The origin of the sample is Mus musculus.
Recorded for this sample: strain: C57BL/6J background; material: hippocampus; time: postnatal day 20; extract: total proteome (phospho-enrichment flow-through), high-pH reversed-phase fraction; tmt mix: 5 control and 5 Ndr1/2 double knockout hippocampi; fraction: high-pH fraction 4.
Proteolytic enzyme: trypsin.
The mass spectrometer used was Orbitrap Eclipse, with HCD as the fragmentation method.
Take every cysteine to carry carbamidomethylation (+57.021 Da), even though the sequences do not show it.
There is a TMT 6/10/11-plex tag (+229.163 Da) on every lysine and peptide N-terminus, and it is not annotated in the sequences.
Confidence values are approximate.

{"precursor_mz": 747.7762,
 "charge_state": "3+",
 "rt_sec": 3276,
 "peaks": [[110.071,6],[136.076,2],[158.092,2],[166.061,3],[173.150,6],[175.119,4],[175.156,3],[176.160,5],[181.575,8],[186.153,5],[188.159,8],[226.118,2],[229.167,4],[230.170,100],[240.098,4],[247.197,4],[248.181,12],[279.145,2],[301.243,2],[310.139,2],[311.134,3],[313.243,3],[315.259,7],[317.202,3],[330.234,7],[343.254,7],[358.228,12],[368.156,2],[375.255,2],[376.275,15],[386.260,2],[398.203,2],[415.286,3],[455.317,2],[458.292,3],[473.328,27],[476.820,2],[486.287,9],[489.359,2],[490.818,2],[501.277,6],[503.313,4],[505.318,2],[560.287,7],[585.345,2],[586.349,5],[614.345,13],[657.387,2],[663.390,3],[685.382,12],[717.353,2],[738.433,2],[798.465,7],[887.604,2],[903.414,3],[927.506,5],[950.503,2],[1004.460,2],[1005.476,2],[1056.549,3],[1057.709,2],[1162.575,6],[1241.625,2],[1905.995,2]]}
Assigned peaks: 376.275 [y1]; 473.328 [y2]; 887.604 [y4]; 1057.709 [y6]; 358.228 [b1]; 486.287 [b2]; 614.345 [b3]; 685.382 [b4]; 798.465 [b5]; 927.506 [b6]; 1056.549 [b7]; 1241.625 [b9]; 455.317 [y2-18]; 330.234 [a1]; 458.292 [a2]; 586.349 [a3]; 657.387 [a4]; 230.170 [whole tag]
Candidates, best first: {"QQQALEEQGLGKPK": "99%"}
Calculated mass: 2240.3097 Da; Precursor mass error: -1.3 ppm; Share of listed intensity explained: 58%; Source protein: Calmodulin-regulated spectrin-associated protein 1 (Camsap1, A2AHC3); Protein positions: 1330-1343; Observed mass: 2240.307 Da